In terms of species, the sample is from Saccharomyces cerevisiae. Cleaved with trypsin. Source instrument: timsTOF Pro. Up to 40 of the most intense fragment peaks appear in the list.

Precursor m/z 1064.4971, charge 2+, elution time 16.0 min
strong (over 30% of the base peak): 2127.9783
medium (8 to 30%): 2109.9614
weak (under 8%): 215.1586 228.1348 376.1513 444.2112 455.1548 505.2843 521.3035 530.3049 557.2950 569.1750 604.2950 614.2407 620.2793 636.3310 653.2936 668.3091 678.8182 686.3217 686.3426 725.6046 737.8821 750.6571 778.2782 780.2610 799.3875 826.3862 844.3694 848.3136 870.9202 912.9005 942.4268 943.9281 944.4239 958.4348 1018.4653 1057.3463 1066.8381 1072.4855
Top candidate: LQSDIESANNQEYDLNFK
Match confidence: 90%
Close rivals: n/a
PTMs: none; Molecular formula: C91H138N24O35; Calculated mass: 2126.9756 Da; Intensity explained: 65%; Neutral mass: 2126.980 Da
Marked peaks: y4+ at 521.3035, y5+ at 636.3310, y6+ at 799.3875, y16++ at 943.9281, b4+ at 444.2112, b5+ at 557.2950, b6+ at 686.3426, b9+ at 958.4348, b10+ at 1072.4855, b8-H2O+ at 826.3862, p+ at 2127.9783, y16++ isotope at 944.4239